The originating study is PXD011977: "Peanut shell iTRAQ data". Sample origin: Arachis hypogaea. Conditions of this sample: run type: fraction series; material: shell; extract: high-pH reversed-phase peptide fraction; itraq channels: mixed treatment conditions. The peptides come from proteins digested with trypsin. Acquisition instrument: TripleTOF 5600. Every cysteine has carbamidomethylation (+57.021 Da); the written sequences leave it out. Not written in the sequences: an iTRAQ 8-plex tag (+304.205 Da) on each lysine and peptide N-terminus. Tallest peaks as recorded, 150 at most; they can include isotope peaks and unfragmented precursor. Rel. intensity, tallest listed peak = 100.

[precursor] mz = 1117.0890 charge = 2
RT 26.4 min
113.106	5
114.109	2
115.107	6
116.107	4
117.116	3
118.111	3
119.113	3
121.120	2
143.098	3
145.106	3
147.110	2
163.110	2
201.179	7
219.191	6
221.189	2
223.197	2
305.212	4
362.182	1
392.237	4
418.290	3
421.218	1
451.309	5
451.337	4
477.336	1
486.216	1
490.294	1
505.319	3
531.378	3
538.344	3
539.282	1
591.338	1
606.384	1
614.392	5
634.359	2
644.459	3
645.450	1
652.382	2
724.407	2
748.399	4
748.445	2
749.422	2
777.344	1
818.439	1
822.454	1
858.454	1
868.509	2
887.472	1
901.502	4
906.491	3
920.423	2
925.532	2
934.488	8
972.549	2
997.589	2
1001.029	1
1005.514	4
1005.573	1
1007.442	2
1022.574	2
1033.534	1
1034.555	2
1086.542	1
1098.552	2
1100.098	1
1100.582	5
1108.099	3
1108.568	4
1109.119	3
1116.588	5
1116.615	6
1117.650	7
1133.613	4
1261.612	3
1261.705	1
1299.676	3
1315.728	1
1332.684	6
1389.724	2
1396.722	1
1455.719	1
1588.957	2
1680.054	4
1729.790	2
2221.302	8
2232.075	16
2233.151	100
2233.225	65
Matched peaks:
| m/z | ion |
|---|---|
| 113.106 | reporter ion |
| 114.109 | reporter ion |
| 115.107 | reporter ion |
| 116.107 | reporter ion |
| 117.116 | reporter ion |
| 118.111 | reporter ion |
| 119.113 | reporter ion |
| 121.120 | reporter ion |
| 305.212 | whole tag |
| 392.237 | b1 |
| 451.309 | y1 |
| 477.336 | a2 |
| 505.319 | b2 |
| 606.384 | a3 |
| 614.392 | y2 |
| 634.359 | b3 |
| 748.399 | b4 |
| 901.502 | y5 |
| 906.491 | a5 |
| 934.488 | b5 |
| 972.549 | y6 |
| 1005.514 | b6 |
| 1100.582 | y7 |
| 1108.099 | precursor-H2O^2 |
| 1108.568 | precursor-NH3^2 |
| 1299.676 | y9 |
| 1332.684 | b9 |
| 1389.724 | b10 |
| 2233.151 | precursor |
Sequence: SLENWAQQAGTEYK [confident]
Modifications: only the fixed ones
Molecular formula: C85[13C]14H153N25[15N]2O31
Monoisotopic mass: 2232.1636 Da
Bonds covered: 12 of 13
Measured neutral mass: 2232.163 Da